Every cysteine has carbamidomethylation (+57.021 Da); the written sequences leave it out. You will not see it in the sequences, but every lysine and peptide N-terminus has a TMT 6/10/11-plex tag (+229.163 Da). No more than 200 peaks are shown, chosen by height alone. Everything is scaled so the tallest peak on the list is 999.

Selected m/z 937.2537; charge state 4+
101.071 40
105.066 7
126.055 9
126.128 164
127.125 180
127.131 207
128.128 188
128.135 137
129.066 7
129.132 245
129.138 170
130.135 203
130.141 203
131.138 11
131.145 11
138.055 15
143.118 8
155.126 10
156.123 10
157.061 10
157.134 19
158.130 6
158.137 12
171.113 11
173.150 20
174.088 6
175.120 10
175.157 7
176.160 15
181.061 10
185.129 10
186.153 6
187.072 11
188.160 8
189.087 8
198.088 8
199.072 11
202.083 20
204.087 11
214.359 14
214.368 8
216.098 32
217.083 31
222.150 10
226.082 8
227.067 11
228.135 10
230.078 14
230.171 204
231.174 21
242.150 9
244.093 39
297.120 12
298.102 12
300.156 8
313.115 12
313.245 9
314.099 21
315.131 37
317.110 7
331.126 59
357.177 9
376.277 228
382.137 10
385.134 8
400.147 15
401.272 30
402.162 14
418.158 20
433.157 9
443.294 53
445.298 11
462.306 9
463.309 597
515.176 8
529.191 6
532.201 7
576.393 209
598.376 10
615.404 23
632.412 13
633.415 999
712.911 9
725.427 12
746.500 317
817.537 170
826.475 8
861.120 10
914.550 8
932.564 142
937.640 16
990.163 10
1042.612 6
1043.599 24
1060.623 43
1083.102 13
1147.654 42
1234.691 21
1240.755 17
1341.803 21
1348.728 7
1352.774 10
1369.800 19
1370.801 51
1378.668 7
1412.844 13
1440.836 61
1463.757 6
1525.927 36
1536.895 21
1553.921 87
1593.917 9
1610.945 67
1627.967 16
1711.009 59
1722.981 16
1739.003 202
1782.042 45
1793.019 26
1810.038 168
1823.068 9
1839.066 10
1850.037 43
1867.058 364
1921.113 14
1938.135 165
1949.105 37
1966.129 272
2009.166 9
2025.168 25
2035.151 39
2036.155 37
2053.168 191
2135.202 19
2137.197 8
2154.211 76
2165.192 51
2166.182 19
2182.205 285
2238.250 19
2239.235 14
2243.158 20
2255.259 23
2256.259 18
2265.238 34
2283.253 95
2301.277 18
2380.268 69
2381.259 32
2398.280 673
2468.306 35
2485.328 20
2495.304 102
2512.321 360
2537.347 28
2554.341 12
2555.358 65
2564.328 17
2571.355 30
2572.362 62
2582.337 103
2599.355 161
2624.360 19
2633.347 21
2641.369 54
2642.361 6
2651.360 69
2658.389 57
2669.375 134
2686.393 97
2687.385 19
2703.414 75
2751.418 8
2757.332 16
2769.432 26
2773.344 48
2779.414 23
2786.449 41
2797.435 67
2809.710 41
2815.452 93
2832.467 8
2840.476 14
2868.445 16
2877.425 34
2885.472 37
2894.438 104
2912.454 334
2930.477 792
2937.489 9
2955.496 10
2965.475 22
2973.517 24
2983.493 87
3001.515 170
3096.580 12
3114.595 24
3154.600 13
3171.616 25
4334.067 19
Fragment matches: 633.415 is y4, 2398.280 is b20, 463.309 is y2, 1867.058 is b15, 2512.321 is b21, 2912.454 is b25-NH3, 746.500 is y5, 2182.205 is b18, 1966.129 is b16, 129.132 is tag reporter, 376.277 is y1, 576.393 is y3, 127.131 is tag reporter, 230.171 is tag ion, 130.135 is tag reporter, 130.141 is tag reporter, 1739.003 is b13, 2053.168 is b17, 128.128 is tag reporter, 127.125 is tag reporter, 817.537 is y6, 129.138 is tag reporter, 1810.038 is b14, 1938.135 is a16, 126.128 is tag reporter, 2599.355 is b22, 932.564 is y7, 128.135 is tag reporter, 2669.375 is b23-NH3, 2582.337 is b22-NH3, 2495.304 is b21-NH3, 2686.393 is b23, 2283.253 is b19, 1553.921 is b11, 2983.493 is b26-NH3, 2154.211 is a18, 2380.268 is b20-H2O, 2797.435 is b24-NH3, 1610.945 is b12, 2572.362 is a22 M+1, 1440.836 is b10, 331.126 is int TDN, 1711.009 is a13, 2658.389 is a23, 443.294 is b2, 2165.192 is b18-NH3, 1782.042 is a14, 1060.623 is y8, 1850.037 is b15-NH3, 1147.654 is y9, 101.071 is Q immonium, 244.093 is int QD, 2035.151 is b17-H2O, 2036.155 is b17-H2O M+1, 1949.105 is b16-NH3, 315.131 is int QDA, 1525.927 is a11, 2265.238 is b19-H2O, 216.098 is int SQ, 2381.259 is b20-H2O M+1, 217.083 is int SE, 2571.355 is a22, 1793.019 is b14-NH3, 2025.168 is a17, 1043.599 is y8-NH3, 615.404 is y4-H2O, 2255.259 is a19, 1536.895 is b11-NH3, 1341.803 is a9, 1234.691 is y10, 231.174 is tag ion M+1, 202.083 is int NS, 418.158 is int TDNS, 1369.800 is b9, 2687.385 is b23 M+1, 157.134 is int AL-CO, 2166.182 is b18-NH3 M+1, 2256.259 is a19 M+1, 1240.755 is b8, 230.078 is int DN, 402.162 is int SQDA, 1083.102 is b18-NH3(2+), 1412.844 is a10, 3096.580 is b27-NH3, 725.427 is b5, 313.115 is int TDN-H2O, 445.298 is y2-H2O, 187.072 is int DA, 131.145 is tag reporter, 199.072 is int SE-H2O, 131.138 is tag reporter, 171.113 is int LG, 1839.066 is a15, 222.150 is b2(2+), 228.135 is int AGV, 1352.774 is b9-NH3, 185.129 is int AL, 242.150 is int ALG, 433.157 is int SETD, 1593.917 is b12-NH3, 357.177 is int DALG, 914.550 is y7-H2O, 189.087 is int SE-CO, 143.118 is int LG-CO, 826.475 is b6, 198.088 is int SQ-H2O, 300.156 is int DAL, 317.110 is int DNS, 129.066 is int AG, 1348.728 is y11, 1042.612 is y8-H2O, 1463.757 is y12, 174.088 is int NS-CO
Peptide candidates:
1. GRPGQTGKEALGQAGVSETDNSSQDALGLSK (confidence 0.99)
PTMs: only the fixed ones; Theoretical neutral mass: 3744.9851 Da; Mass error: +0.2 ppm; Intensity explained: 80%; Source protein: Liprin-alpha-1 (PPFIA1, Q13136); Residues: 817-847

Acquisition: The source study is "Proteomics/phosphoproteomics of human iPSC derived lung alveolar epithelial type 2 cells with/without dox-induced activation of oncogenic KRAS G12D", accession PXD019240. Biological source: Homo sapiens. Protein digestion was performed with trypsin. Spectra were acquired on Q Exactive HF-X. Processing: isotope clusters collapsed and converted to charge 1; other peaks left as measured.